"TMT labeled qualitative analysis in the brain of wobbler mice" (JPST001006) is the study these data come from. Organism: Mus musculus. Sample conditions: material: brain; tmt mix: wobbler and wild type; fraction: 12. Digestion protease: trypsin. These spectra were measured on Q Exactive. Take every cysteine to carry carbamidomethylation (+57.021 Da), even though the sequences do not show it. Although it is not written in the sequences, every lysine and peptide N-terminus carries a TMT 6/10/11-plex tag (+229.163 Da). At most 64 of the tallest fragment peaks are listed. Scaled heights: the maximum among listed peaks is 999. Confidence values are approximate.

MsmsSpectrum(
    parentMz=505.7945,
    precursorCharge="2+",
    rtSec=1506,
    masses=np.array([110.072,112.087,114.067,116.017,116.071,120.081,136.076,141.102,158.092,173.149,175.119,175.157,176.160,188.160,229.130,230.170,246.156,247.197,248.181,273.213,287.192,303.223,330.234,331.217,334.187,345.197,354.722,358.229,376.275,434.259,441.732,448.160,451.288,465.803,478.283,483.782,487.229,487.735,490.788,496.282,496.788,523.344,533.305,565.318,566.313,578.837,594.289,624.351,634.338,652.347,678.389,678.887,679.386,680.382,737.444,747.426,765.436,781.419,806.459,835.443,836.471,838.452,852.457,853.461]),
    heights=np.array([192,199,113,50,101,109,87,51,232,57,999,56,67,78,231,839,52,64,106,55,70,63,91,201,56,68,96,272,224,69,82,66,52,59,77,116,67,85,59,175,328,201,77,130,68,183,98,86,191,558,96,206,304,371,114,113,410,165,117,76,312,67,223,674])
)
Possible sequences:
#1 TFSSIAR	98%
Formula: C42[13C]4H76N11[15N]O13
Calculated monoisotopic mass: 1009.5759 Da
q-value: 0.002
Peak annotations:
  175.119 y1
  230.170 intact tag
  652.347 b4
  765.436 b5
  496.788 p-H2O++
  836.471 b6
  158.092 y1-NH3
  229.130 y2-NH3
  331.217 b1
  112.087 immonium R-NH3
  634.338 b4-H2O
  565.318 b3
  737.444 a5
  747.426 b5-H2O
  120.081 immonium F
  624.351 a4
  533.305 y5
  478.283 b2
  303.223 a1
  246.156 y2